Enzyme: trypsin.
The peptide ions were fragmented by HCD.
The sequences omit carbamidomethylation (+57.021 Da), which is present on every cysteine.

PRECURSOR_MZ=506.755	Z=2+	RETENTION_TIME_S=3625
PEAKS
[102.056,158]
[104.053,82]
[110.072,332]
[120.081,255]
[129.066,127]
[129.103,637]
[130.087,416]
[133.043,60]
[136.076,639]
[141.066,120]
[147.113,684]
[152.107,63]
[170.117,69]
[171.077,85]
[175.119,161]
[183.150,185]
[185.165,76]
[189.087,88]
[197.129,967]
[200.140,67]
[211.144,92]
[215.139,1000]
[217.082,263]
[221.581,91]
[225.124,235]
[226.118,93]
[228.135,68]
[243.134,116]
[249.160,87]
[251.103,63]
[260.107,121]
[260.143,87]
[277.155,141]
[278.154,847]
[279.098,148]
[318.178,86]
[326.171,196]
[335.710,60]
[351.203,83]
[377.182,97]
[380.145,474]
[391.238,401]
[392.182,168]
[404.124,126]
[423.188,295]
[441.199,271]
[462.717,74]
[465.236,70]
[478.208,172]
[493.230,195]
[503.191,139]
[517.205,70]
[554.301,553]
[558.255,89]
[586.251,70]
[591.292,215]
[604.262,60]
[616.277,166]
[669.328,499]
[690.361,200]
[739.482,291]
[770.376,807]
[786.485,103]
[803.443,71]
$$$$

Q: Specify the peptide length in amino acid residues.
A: 8 residues long.

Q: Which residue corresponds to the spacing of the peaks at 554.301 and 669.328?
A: With a residue mass of 115.027, aspartate (D) matches the gap of 115.027.

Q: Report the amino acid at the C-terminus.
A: It is lysine (K).

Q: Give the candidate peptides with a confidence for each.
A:
1. ELTDYLMK (99%)

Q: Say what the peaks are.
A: {"102.056": "a1", "104.053": "imm(M)", "129.103": "y1-18", "130.087": "y1-17", "136.076": "imm(Y)", "147.113": "y1", "189.087": "internal-TD-28", "215.139": "a2", "217.082": "internal-TD", "225.124": "b2-18", "243.134": "b2", "249.160": "internal-YL-28", "251.103": "internal-DY-28", "260.143": "y2-18", "277.155": "internal-YL", "278.154": "y2", "279.098": "internal-DY", "326.171": "b3-18", "377.182": "y6-17^2", "380.145": "internal-TDY", "391.238": "y3", "392.182": "internal-DYL", "441.199": "b4-18", "493.230": "internal-LTDY", "554.301": "y4", "604.262": "b5-18", "669.328": "y5", "770.376": "y6"}

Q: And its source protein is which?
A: Putative beta-actin-like protein 3 (POTEKP, Q9BYX7), residues 184 to 191; the same sequence is also encoded elsewhere (other genes: 2).

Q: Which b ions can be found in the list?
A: b2.

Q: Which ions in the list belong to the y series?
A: y1, y2, y3, y4, y5 and y6.